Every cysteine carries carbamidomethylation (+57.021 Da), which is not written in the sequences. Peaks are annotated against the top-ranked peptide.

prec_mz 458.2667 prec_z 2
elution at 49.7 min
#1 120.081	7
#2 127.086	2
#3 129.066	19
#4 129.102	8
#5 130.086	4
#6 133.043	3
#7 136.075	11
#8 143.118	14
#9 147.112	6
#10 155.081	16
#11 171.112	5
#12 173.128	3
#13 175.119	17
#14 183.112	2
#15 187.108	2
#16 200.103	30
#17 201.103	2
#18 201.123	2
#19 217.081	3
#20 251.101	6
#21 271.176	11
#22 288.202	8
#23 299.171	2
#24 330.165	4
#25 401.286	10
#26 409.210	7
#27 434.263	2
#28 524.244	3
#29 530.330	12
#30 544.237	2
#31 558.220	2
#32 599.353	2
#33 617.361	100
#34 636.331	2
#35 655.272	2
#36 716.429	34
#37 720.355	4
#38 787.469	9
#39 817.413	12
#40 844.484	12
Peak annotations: 175.119 -> y1 | 288.202 -> y2 | 401.286 -> y3 | 530.330 -> y4 | 617.361 -> y5 | 716.429 -> y6 | 787.469 -> y7 | 844.484 -> y8 | 129.066 -> b2 | 200.103 -> b3 | 299.171 -> b4 | 271.176 -> y2-NH3 | 599.353 -> y5-H2O | 143.118 -> AV-CO internal | 171.112 -> AV internal | 187.108 -> VS internal | 217.081 -> SE internal | 330.165 -> SEL internal
Peptide call: AGAVSELLR (0.99)
Modified residues: none | Error: +0.3 ppm | Explained intensity: 73% | Bond coverage: 8 of 8 | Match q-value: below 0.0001 | Source protein: Talin-1 (TLN1, Q9Y490) | Position in protein: 616-624 | Cleavage: one end was not made by the enzyme

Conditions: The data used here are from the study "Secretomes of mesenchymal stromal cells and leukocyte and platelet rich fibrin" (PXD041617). Origin (species): Homo sapiens. Peptides were produced with trypsin as the protease. Acquired on LTQ Orbitrap Elite with HCD.